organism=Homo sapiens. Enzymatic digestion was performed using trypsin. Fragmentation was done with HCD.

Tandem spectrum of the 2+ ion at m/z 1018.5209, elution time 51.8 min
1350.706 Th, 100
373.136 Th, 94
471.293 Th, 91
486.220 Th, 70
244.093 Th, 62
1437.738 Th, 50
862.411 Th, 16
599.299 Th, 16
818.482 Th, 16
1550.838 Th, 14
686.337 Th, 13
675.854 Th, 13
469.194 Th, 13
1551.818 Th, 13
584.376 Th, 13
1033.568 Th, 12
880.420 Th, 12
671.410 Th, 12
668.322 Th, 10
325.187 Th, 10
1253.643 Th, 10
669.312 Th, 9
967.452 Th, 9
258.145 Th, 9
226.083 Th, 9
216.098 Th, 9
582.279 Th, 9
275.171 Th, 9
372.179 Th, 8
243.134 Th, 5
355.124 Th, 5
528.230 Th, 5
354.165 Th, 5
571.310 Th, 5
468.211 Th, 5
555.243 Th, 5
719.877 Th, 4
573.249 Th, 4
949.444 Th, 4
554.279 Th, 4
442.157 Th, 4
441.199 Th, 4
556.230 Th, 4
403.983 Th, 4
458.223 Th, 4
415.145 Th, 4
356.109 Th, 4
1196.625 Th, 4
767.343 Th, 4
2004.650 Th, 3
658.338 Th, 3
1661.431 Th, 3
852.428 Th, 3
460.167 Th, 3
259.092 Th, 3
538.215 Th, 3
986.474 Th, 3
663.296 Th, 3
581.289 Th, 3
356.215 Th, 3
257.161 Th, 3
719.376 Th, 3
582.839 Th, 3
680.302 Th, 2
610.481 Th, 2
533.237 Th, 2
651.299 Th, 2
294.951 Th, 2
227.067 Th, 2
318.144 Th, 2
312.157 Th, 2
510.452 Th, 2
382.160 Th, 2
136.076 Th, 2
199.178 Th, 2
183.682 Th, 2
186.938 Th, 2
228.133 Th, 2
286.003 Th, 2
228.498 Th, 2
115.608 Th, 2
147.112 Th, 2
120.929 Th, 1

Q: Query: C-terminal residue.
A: K, that is, lysine.

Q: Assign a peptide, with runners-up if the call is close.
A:
1) NEELLSPGYSQFSLPVQK - 0.99

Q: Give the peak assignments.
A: y1+ (147.112), y2+ (275.171), y4+ (471.293), y5+ (584.376), y6+ (671.410), y7+ (818.482), y9+ (1033.568), y10+ (1196.625), y11+ (1253.643), y12+ (1350.706), y12++ (675.854), y13+ (1437.738), y13++ (719.376), y14+ (1550.838), b2+ (244.093), b3+ (373.136), b4+ (486.220), b5+ (599.299), b6+ (686.337), y2-H2O+ (257.161), y2-NH3+ (258.145), b2-H2O+ (226.083), b2-NH3+ (227.067), b3-H2O+ (355.124), b3-NH3+ (356.109), b4-H2O+ (468.211), b4-NH3+ (469.194), b5-H2O+ (581.289), b5-NH3+ (582.279), b6-H2O+ (668.322), b6-NH3+ (669.312), a2+ (216.098), a4+ (458.223), a5+ (571.310), a6+ (658.338), int VQ (228.133), int EL (243.134), int EE (259.092), int PGY (318.144), int PVQ (325.187), int EEL-H2O (354.165), int EEL (372.179), int PGYSQ (533.237), int PGYSQF (680.302), immonium Y (136.076), y13++ 13C (719.877)

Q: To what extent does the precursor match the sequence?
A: The m/z should be 1018.5204 in theory, so the error is +0.5 ppm.

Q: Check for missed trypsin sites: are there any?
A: No.